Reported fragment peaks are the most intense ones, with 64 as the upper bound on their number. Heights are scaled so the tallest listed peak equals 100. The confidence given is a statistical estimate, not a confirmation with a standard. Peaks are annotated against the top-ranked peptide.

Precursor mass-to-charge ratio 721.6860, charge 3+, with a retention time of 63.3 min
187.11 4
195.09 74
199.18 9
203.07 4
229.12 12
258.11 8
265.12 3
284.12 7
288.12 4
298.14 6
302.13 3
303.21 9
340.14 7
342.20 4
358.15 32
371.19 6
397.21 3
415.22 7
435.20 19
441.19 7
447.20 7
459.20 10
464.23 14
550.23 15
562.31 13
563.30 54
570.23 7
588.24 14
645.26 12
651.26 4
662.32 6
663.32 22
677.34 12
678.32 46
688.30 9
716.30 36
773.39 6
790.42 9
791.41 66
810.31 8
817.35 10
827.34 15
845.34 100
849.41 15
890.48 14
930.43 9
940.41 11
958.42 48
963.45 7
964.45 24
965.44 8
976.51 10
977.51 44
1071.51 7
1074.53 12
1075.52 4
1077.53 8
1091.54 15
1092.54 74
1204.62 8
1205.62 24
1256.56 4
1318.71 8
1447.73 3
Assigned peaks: 464.23 y3, 563.30 y4, 678.32 y5, 791.41 y6, 890.48 y7, 977.51 y8, 1092.54 y9, 1205.62 y10, 1318.71 y11, 1447.73 y12, 195.09 b2, 358.15 b3, 459.20 b4, 588.24 b5, 645.26 b6, 716.30 b7, 845.34 b8, 958.42 b9, 1071.51 b10, 930.43 b17²⁺, 447.20 y3-NH3, 1074.53 y9-H2O, 1075.52 y9-NH3, 340.14 b3-H2O, 441.19 b4-H2O, 570.23 b5-H2O, 827.34 b8-H2O, 940.41 b9-H2O, 688.30 a7, 817.35 a8, 187.11 internal-SV, 203.07 internal-DS, 229.12 internal-ID, 258.11 internal-EGA, 265.12 internal-YT, 284.12 internal-DSV-H2O, 288.12 internal-TEG, 302.13 internal-DSV, 342.20 internal-LID, 371.19 internal-GAEL, 415.22 internal-IDSV
Suggested sequence: GHYTEGAELIDSVLDVC[+57.0215]R[+0.9840]K
Certainty: 90%
Modified residues: carbamidomethylation on C17 and citrullination on R18
Calculated mass: 2162.0314 Da
Mass error: +2.2 ppm
Explained intensity: 78%
Bond coverage: 16 of 18
Precursor neutral mass: 2162.036 Da

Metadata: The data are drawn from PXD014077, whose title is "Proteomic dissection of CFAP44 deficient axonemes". The sample analysed here came from Leishmania mexicana MHOM/GT/2001/U1103. Sample conditions: strain: MHOM/GT/2001/U1103 Cas9 T7; material: flagellar skeletons (axonemes) of promastigotes; genotype: parental (Cas9 T7); extract: detergent- and salt-insoluble flagellar skeleton fraction. The protease used was trypsin. These are HCD spectra acquired on Q Exactive.